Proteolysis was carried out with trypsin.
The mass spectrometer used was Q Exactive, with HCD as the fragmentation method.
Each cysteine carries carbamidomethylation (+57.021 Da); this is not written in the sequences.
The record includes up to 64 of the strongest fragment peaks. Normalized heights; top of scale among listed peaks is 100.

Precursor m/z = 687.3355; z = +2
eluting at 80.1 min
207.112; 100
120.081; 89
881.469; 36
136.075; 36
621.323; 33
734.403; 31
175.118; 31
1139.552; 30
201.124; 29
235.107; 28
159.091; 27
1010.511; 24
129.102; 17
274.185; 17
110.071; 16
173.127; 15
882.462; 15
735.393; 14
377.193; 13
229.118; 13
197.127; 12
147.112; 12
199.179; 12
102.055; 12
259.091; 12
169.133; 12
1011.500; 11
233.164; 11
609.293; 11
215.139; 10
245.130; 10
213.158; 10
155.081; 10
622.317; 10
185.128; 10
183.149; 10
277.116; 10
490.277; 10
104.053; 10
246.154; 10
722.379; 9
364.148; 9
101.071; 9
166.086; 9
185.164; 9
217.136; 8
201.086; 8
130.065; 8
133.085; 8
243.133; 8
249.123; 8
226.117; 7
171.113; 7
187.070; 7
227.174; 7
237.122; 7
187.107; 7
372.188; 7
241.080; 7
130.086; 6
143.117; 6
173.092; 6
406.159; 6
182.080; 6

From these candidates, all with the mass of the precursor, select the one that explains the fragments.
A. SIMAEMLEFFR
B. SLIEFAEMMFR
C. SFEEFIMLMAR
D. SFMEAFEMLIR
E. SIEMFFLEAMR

C, which is SFEEFIMLMAR. Matching b and y ions: 2 for A, 2 for B, 11 for C, 3 for D and 3 for E.

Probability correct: 99%
Explained peaks:
* 102.055 = immonium E
* 104.053 = immonium M
* 120.081 = immonium F
* 175.118 = y_1
* 207.112 = a_2
* 217.136 = internal-IM-CO
* 235.107 = b_2
* 241.080 = internal-EE-H2O
* 245.130 = internal-IM
* 246.154 = y_2
* 249.123 = internal-FE-CO
* 259.091 = internal-EE
* 277.116 = internal-FE
* 364.148 = b_3
* 377.193 = y_3
* 406.159 = internal-FEE
* 490.277 = y_4
* 621.323 = y_5
* 734.403 = y_6
* 881.469 = y_7
* 1010.511 = y_8
* 1139.552 = y_9